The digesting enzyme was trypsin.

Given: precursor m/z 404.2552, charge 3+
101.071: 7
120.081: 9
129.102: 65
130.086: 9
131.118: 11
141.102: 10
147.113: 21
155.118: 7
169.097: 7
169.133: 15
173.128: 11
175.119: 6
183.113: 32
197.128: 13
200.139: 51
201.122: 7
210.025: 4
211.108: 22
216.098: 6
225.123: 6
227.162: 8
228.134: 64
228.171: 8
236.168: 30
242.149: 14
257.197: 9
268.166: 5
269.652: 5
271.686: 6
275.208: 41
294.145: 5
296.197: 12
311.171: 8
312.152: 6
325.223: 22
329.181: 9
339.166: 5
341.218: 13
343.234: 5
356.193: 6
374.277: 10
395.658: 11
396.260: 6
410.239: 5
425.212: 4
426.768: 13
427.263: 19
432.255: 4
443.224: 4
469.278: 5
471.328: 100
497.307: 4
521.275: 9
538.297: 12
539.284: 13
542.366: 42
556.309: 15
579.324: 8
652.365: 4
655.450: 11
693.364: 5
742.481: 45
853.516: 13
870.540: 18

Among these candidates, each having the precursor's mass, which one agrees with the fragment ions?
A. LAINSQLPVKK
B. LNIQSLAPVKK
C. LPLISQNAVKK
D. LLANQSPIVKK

Answer: B

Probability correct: 99%
Fragment annotation: 471.328 (y4), 129.102 (y1-H2O), 228.134 (b2), 200.139 (a2), 742.481 (y7), 542.366 (y5), 275.208 (y2), 183.113 (SL-H2O internal), 236.168 (y4 2+), 325.223 (PVK internal), 211.108 (b2-NH3), 147.113 (y1), 427.263 (y8-NH3 2+), 870.540 (y8), 556.309 (b5), 169.133 (PV-CO internal), 242.149 (IQ internal), 426.768 (y8-H2O 2+), 341.218 (b3), 853.516 (y8-NH3), 539.284 (b5-NH3), 197.128 (PV internal), 538.297 (b5-H2O), 655.450 (y6), 173.128 (SL-CO internal), 374.277 (y3), 141.102 (AP-CO internal), 257.197 (y2-H2O), 130.086 (y1-NH3), 329.181 (IQS internal), 311.171 (IQS-H2O internal), 228.171 (VK internal), 201.122 (SL internal), 101.071 (Imm-Q), 169.097 (AP internal), 396.260 (APVK internal), 216.098 (QS internal), 356.193 (NIQ internal), 271.686 (y5 2+), 469.278 (b4), 268.166 (APV internal), 652.365 (b6-NH3), 443.224 (NIQS internal)